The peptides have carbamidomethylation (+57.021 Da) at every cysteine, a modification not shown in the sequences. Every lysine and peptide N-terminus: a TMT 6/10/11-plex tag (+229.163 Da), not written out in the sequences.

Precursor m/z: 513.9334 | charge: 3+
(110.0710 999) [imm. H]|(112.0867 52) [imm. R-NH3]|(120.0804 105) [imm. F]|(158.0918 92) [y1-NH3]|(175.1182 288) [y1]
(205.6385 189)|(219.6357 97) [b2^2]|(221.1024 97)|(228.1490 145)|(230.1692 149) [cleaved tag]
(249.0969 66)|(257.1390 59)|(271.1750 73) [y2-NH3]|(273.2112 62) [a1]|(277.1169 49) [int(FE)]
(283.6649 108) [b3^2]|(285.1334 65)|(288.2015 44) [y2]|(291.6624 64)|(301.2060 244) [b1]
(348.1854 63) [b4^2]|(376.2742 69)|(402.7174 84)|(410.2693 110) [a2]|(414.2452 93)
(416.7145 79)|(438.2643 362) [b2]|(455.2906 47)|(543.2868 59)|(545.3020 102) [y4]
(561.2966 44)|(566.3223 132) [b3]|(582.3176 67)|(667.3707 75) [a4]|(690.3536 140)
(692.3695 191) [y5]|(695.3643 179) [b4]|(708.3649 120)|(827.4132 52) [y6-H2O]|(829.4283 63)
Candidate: AHQEH[+15.9949]FEQIR (35%)
Observed mass: 1538.778 Da

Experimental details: Taxonomy: Chlamydomonas reinhardtii. Protein digestion was performed with trypsin. MS/MS fragmentation: HCD.